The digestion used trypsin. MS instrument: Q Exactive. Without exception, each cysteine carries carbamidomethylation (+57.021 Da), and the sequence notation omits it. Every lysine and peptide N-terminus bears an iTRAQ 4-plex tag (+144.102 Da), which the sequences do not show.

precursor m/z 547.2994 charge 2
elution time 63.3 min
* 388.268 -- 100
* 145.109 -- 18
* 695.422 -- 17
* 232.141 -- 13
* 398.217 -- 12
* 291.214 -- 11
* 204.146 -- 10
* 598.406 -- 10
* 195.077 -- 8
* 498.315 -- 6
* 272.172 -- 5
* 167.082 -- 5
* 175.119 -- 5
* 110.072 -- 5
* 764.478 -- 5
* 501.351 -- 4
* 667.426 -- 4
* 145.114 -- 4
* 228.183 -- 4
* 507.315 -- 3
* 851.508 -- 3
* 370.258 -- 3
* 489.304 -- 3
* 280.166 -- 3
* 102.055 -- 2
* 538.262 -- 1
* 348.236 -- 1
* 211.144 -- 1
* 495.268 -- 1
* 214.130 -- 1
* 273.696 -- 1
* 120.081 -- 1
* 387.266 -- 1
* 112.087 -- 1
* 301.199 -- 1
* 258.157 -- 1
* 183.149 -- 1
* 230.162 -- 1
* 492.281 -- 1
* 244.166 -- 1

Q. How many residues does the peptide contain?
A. Length: 7 residues.

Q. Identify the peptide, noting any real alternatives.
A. SPS(ph)PLPK
ID confidence: 0.99

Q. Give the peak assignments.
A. 291.214 y1, 388.268 y2, 501.351 y3, 598.406 y4, 232.141 b1, 370.258 y2-H2O, 667.426 y5-H3PO4, 764.478 y6-H3PO4, 398.217 b3-H3PO4, 495.268 b4-H3PO4, 204.146 a1, 301.199 a2, 498.315 p-H3PO4(2+), 183.149 PL-CO internal, 211.144 PL internal, 145.109 whole tag

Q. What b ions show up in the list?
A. b1.

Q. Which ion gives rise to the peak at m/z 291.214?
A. Ion y1 is the peak at m/z 291.214: the last residue (K), charge 1+.

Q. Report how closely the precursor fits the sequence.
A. Theoretical m/z 547.2985; mass error +1.7 ppm.